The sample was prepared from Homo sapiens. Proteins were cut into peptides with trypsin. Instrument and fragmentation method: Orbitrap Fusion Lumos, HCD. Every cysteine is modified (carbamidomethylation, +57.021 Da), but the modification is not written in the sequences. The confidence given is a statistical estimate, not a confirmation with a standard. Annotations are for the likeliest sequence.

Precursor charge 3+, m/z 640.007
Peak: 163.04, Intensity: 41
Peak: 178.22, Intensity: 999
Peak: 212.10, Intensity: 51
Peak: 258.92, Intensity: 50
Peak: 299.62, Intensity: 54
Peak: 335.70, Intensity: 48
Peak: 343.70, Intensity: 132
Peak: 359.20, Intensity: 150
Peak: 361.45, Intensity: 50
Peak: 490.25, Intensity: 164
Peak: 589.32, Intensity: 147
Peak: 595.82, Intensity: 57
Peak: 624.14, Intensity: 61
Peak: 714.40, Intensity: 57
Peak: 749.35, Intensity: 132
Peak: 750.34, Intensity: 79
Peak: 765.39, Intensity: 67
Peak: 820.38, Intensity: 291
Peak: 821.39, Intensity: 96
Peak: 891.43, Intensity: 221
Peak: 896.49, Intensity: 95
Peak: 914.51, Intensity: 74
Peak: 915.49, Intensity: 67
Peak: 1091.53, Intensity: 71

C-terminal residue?
Arginine, symbol R.

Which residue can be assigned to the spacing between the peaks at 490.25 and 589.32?
The two peaks differ by 99.07; this matches valine (V), residue mass 99.07.

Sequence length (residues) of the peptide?
16 amino acid residues.

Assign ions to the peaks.
y3 +PSR = 359.20, y4 +M = 490.25, y5 +V = 589.32, y6 +C = 749.35, y7 +A = 820.38, y8 +A = 891.43, y10 +SL = 1091.53, b5 = 714.40, b7 +LS = 914.51, b7-18 = 896.49, int. NP = 212.10

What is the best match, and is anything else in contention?
IK(+114.04)NPFLSLAACVMPSR (confident)

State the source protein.
Stalled ribosome sensor GCN1 (GCN1, Q92616), residues 897 to 912.

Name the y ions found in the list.
y3, y4, y5, y6, y7, y8 and y10.